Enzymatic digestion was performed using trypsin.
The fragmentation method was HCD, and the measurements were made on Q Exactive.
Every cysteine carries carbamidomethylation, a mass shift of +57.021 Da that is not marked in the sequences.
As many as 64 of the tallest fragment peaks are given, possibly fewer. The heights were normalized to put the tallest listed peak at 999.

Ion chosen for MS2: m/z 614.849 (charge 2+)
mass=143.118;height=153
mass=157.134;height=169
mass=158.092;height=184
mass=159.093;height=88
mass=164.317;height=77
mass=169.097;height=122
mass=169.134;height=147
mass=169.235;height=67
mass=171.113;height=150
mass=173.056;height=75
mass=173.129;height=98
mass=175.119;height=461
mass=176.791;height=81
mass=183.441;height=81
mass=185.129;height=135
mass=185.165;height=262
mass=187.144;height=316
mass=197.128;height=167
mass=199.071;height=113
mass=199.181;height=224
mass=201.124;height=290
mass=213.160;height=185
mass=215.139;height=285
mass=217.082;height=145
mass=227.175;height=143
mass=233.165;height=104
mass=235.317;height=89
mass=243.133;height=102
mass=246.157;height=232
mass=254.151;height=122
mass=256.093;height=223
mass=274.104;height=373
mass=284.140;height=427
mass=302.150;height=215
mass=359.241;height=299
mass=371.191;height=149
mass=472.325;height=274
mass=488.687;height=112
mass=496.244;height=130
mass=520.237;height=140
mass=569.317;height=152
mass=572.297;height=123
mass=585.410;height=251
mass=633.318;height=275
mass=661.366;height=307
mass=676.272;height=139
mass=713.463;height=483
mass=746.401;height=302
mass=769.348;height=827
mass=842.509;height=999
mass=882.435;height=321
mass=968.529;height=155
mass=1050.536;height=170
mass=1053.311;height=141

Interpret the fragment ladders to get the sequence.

Neutral precursor mass: 1227.683 Da, from m/z 614.849 at charge 2+.

y ladder, read from the C-terminal end, beginning with water plus a proton (19.018):
y1 175.119: +156.101 = R
y2 246.157: +71.038 = A
y3 359.241: +113.084 = L/I
y4 472.325: +113.084 = L/I
y5 585.410: +113.085 = L/I
y6 713.463: +128.053 = Q
y7 842.509: +129.046 = E
Mass difference, last y ion to MH+: 386.18 = a stretch that the mass alone does not identify

b series from the N-terminal end, starting value H+ (1.007):
b2 173.056: +172.049 = a gap, perhaps D + G
b3 274.104: +101.048 = T

b 274.104 plus y 842.509 differs from the neutral mass plus two protons by 113.09 = L/I

Together the steps give <172.049>TLEQLLLAR, with each open stretch written as its mass. L stands for leucine or isoleucine, which have the same mass.

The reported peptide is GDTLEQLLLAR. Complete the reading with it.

- GD: calculated 172.048, observed 172.049
Calculated mass 1227.682 Da; observed 1227.683 Da.

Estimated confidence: 0.99
Annotation: 158.092 [y1-NH3] | 173.056 [b2] | 175.119 [y1] | 246.157 [y2] | 256.093 [b3-H2O] | 274.104 [b3] | 359.241 [y3] | 371.191 [LEQ internal] | 472.325 [y4] | 585.410 [y5] | 713.463 [y6] | 842.509 [y7]
Apparently also in the isolation window: GPVREDDILVLLESER, charge 3, m/z 614.00; its peaks: 254.151 [b3] | 520.237 [y4] | 633.318 [y5] | 746.401 [y6] | 769.348 [b7] | 882.435 [b8]